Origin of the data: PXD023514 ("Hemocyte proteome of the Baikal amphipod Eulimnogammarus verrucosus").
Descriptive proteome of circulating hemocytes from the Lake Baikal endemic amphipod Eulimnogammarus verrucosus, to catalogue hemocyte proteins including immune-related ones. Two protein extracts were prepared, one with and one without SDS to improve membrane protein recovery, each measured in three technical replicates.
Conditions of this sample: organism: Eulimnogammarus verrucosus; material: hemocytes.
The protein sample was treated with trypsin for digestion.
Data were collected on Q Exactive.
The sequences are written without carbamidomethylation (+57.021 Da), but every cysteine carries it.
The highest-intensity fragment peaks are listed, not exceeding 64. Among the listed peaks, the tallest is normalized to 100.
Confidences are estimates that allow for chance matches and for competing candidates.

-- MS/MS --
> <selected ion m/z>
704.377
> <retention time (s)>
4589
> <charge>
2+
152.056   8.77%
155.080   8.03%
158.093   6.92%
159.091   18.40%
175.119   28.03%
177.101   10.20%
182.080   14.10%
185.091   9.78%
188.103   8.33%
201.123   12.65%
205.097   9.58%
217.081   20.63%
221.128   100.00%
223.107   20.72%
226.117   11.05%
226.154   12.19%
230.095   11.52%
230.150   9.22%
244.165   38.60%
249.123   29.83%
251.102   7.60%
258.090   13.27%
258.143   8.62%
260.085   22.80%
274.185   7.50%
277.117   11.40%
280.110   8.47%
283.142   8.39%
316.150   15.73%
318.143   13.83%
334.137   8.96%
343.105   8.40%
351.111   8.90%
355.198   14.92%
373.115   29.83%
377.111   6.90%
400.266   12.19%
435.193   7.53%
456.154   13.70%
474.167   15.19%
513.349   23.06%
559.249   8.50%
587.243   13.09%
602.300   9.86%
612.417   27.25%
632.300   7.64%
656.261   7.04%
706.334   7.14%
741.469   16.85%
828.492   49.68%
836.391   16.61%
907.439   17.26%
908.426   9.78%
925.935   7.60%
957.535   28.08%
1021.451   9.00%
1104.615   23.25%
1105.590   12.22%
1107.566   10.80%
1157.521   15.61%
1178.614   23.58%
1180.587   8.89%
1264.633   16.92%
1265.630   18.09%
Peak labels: y1-NH3 = 158.093; y1 = 175.119; b2 = 230.150; y9 = 1107.566; y10 = 1178.614
Potential peptides:
1. TKADDLETVLFR [90%]
Matched intensity: 8% | Bond coverage: 3 of 11 | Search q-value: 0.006 | Precursor neutral mass: 1406.739 Da